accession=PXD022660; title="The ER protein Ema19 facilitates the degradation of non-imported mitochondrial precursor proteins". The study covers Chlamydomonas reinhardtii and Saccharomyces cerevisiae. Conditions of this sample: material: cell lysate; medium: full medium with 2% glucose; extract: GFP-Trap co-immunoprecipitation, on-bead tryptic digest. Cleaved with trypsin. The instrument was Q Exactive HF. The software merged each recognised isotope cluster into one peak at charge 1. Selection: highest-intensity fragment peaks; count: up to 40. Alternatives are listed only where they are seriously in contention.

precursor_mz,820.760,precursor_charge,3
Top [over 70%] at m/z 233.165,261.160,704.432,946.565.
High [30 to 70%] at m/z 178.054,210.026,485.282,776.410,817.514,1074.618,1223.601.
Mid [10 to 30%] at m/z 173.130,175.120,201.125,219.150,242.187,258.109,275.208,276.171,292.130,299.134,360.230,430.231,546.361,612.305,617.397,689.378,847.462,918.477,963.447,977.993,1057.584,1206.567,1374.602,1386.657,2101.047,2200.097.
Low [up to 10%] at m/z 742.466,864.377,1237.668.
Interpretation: LFVFKTEDNEYQEISASALKK [99%]
Calculated mass: 2459.2584 Da; Matched intensity: 74%; Bonds covered: 10 of 20; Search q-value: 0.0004; Source protein: Asparagine--tRNA ligase, cytoplasmic (DED81, P38707); Position in protein: 46-66; Measured neutral mass: 2459.258 Da
Fragment ions:
275.21	y2 +KK
546.36	y5 +SAL
617.40	y6 +A
704.43	y7 +S
817.51	y8 +I
946.57	y9 +E
1074.62	y10 +Q
1237.67	y11 +Y
2101.05	y18
2200.10	y19 +V
261.16	b2 +LF
360.23	b3 +V
1223.60	b10
612.31	b10(2+)
1386.66	b11 +Y
1057.58	y10-NH3
847.46	b7-H2O
1206.57	b10-NH3
233.17	a2
173.13	internal IS-CO
201.13	internal IS
242.19	internal LK
258.11	internal QE
276.17	internal FK
292.13	internal YQ